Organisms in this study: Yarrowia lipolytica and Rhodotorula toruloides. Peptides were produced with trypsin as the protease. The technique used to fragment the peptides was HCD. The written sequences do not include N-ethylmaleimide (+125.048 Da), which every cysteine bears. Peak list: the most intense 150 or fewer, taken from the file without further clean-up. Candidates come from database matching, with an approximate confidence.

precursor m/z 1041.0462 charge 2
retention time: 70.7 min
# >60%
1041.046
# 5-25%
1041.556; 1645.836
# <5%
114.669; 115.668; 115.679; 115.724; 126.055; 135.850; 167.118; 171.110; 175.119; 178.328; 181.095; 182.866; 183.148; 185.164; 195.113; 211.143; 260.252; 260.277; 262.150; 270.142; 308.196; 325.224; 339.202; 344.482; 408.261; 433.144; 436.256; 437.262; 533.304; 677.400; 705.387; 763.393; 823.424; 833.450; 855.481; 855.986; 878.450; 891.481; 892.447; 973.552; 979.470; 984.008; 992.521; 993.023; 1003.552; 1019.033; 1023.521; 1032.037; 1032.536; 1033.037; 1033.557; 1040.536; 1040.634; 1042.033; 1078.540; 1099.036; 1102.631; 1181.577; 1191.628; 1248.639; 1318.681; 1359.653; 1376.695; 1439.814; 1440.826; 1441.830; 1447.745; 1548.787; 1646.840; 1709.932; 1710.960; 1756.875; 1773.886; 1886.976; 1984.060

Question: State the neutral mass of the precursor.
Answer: Mass (neutral) 2080.078 Da, computed as (m/z − 1.00728) × 2.

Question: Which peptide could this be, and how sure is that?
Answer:
1. PPLQPTAQGLVSETEGTLSR (prob. 99%)

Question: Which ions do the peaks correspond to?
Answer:
167.118,a2
175.119,y1
183.148,int PL-28
195.113,b2
211.143,int PL
262.150,y2
308.196,b3
339.202,int PLQ
408.261,a4
436.256,b4
437.262,b4 isotope
533.304,b5
677.400,a7
705.387,b7
763.393,y7
823.424,y16^2
833.450,b8
878.450,y17-18^2
892.447,y8
979.470,y9
984.008,y19-17^2
992.521,y19^2
993.023,y19^2 isotope
1003.552,b10
1032.037,parent-18^2
1032.536,parent-18^2 isotope
1033.037,parent-18^2 2nd isotope
1041.046,parent^2
1041.556,parent^2 isotope
1078.540,y10
1102.631,b11
1191.628,y11
1248.639,y12
1318.681,b13
1359.653,y13-17
1376.695,y13
1447.745,y14
1548.787,b15
1645.836,y16
1646.840,y16 isotope
1756.875,y17-17
1773.886,y17
1886.976,y18
1984.060,y19

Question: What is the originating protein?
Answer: Threonine dehydratase (FGENESH: predicted gene_2.4, A0A0K3C5L0, Rhodotorula toruloides), residues 3 to 22.

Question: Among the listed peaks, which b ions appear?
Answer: b2, b3, b4, b5, b7, b8, b10, b11, b13 and b15.

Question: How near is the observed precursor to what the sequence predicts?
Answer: The calculated m/z comes out at 1041.0473, for an error of -1.1 ppm.

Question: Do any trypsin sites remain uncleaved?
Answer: Zero missed sites.